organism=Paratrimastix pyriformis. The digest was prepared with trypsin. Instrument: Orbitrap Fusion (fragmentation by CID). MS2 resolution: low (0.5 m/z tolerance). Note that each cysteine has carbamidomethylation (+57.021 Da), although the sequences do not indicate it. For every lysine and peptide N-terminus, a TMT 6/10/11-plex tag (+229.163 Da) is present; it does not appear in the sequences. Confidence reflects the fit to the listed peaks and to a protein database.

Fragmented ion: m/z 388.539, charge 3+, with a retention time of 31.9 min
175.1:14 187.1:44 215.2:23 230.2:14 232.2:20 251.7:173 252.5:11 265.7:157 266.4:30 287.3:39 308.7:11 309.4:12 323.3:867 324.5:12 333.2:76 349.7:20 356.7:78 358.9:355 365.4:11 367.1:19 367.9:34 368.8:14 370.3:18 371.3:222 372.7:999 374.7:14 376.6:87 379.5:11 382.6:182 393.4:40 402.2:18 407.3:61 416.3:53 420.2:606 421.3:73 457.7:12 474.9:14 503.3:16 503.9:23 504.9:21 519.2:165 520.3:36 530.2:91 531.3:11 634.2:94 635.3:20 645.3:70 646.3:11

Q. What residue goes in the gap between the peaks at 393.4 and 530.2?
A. The step is 136.8; histidine (H) has residue mass 137.1 and matches it.

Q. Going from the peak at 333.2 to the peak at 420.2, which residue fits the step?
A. The interval measures 87.0 and matches serine (S), residue mass 87.0.

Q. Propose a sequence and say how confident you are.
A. YHDVSTGR (0.99)

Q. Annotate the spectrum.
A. 372.7 b4 2+, 323.3 b3 2+, 420.2 y4, 382.6 precursor-H2O 3+, 519.2 y5, 265.7 b2 2+, 634.2 y6, 530.2 b2, 333.2 y3, 421.3 y4 iso1, 645.3 b3, 407.3 b5-H2O 2+, 416.3 b5 2+, 393.4 b1, 520.3 y5 iso1, 215.2 y2-NH3, 232.2 y2, 635.3 y6 iso1, 531.3 b2 iso1, 646.3 b3 iso1

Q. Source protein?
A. U3 small nucleolar RNA-associated protein 7 (PAPYR_2319, A0ABQ8USG7), residues 218 to 225.

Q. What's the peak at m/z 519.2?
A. The m/z 519.2 peak is y5, meaning the last 5 residues (VSTGR), charge 1+.

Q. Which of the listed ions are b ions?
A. b1, b2, b3, b4 and b5.

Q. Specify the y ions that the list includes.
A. y2, y3, y4, y5 and y6.